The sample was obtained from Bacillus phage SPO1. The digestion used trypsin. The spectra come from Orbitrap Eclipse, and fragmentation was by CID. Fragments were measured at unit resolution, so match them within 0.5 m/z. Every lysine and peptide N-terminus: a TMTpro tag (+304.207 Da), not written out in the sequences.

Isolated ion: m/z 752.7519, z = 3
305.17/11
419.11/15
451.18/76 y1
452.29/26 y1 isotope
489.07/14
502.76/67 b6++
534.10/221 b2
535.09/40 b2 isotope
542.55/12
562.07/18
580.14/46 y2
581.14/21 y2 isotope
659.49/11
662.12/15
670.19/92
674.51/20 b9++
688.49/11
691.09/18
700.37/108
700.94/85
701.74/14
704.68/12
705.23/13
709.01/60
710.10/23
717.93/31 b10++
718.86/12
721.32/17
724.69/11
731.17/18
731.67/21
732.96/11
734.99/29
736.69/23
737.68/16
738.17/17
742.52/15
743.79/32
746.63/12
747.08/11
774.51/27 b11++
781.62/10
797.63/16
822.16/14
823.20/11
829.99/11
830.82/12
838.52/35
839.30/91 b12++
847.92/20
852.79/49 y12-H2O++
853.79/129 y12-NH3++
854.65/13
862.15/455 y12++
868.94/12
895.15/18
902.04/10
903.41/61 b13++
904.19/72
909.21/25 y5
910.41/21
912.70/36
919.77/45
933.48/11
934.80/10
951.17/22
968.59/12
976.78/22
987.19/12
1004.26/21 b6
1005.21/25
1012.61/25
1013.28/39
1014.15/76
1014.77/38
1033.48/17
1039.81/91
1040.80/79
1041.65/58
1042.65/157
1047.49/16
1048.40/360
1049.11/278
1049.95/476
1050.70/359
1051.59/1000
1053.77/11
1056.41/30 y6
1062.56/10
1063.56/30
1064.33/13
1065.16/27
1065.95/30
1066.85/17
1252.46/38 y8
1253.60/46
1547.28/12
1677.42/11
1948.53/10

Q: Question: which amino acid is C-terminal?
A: Lysine, i.e. K.

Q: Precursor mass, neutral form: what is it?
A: The value is 2255.234 Da, the product of (m/z − 1.00728) and 3.

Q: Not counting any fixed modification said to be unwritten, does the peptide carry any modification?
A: The answer is no.

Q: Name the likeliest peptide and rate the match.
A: NDQSVRPVFSIEEK
Confidence: very high
Other contenders: none close